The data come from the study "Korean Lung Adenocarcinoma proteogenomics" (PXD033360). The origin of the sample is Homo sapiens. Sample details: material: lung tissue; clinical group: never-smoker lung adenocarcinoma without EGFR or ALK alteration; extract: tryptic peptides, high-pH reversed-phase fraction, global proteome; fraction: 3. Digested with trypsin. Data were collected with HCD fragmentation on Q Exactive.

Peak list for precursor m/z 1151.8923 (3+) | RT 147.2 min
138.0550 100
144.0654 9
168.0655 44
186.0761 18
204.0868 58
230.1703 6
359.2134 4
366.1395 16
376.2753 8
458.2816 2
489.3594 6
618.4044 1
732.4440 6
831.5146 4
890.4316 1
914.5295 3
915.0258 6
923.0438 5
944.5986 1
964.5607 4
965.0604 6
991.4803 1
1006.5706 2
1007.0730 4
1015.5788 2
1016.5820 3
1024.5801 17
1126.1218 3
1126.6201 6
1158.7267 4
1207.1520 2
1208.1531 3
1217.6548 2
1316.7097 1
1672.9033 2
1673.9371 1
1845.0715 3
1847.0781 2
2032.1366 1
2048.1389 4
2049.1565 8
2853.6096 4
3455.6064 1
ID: (+229.16)-EVNDTLLVNELK(+229.16) plus an N-glycan near 1607 Da; its composition is open, taking the precursor as the M+2 isotope peak
Estimated confidence: 0.90
Other candidates: none
Measured neutral mass: 3452.655 Da
Assigned peaks: 138.0550 is HexNAc fragment, 144.0654 is HexNAc fragment, 168.0655 is HexNAc-2H2O, 186.0761 is HexNAc-H2O, 204.0868 is HexNAc, 230.1703 is whole tag, 359.2134 is b1, 366.1395 is HexHexNAc, 376.2753 is y1, 458.2816 is b2, 489.3594 is y2, 618.4044 is y3, 732.4440 is y4, 831.5146 is y5, 923.0438 is Y0(2+), 944.5986 is y6, 1024.5801 is Y1(2+), 1126.1218 is Y2(2+), 1126.6201 is Y2(2+) isotope, 1158.7267 is y8, 1207.1520 is Y3(2+), 1845.0715 is Y0, 2048.1389 is Y1, 2049.1565 is Y1 isotope